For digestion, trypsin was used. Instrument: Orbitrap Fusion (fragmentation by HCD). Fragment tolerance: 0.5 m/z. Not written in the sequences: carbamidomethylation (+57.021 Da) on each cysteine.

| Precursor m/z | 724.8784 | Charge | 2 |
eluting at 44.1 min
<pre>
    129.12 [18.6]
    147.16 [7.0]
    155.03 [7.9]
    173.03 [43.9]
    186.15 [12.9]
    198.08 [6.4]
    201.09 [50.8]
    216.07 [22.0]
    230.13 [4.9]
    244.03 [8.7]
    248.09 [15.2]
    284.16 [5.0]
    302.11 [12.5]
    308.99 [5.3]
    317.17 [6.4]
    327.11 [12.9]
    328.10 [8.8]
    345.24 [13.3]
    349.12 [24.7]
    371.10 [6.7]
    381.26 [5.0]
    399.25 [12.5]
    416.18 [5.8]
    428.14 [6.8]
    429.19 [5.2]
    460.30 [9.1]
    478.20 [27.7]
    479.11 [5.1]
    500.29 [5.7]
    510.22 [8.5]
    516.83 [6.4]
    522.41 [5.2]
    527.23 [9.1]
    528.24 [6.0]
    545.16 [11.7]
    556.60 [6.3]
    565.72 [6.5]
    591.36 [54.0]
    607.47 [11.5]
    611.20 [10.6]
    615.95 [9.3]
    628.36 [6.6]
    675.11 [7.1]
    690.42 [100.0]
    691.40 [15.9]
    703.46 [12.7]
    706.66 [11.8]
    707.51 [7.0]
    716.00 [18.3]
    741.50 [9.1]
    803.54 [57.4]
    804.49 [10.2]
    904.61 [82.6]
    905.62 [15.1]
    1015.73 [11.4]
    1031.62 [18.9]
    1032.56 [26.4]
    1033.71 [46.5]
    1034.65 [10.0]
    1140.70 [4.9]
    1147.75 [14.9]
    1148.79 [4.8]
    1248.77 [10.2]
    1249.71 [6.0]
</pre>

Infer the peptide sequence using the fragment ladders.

Precursor m/z 724.8784, charge 2+, neutral mass 1447.742 Da.

y ions: C-terminus first, starting mass water plus a proton (19.018):
y1 147.16: +128.14 = K/Q
y2 248.09: +100.93 = T
y3 349.12: +101.03 = T
y4 478.20: +129.08 = E
y5 591.36: +113.16 = L/I
y6 690.42: +99.06 = V
y7 803.54: +113.12 = L/I
y8 904.61: +101.07 = T
y9 1033.71: +129.10 = E
y10 1147.75: +114.04 = N
y11 1248.77: +101.02 = T
What is left from the last y ion to MH+: 199.98 = maybe A + E, or L/I + S, or T + V; order not shown

b series, N-terminal residue first, counted from a proton (1.007):
b2 201.09: +200.08 = maybe A + E, or L/I + S, or T + V; order not shown
b3 302.11: +101.02 = T
b4 416.18: +114.07 = N
b5 545.16: +128.98 = E

What the steps support is <200.08>TNETLVLETT(K/Q); they leave the rest open. L is written for L/I.

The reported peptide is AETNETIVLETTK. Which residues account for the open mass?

Gap 200.08 -> AE (200.080)
Its calculated mass is 1447.741 Da, and the precursor gives 1447.742.

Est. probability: 99%
Peak labels: 690.42 y6; 904.61 y8; 803.54 y7; 591.36 y5; 201.09 b2; 1033.71 y9; 173.03 a2; 478.20 y4; 349.12 y3; 129.12 y1-H2O; 716.00 prec-H2O^2; 691.40 y6 isotope; 248.09 y2; 905.62 y8 isotope; 1147.75 y10; 302.11 b3; 399.25 b4-NH3; 545.16 b5; 804.49 y7 isotope; 1248.77 y11; 1034.65 y9 isotope; 615.95 y11-H2O^2; 527.23 b5-H2O; 741.50 b7-H2O; 460.30 y4-H2O; 147.16 y1; 628.36 b6-H2O; 1249.71 y11 isotope; 416.18 b4; 479.11 y4 isotope; 284.16 b3-H2O; 230.13 y2-H2O; 1148.79 y10 isotope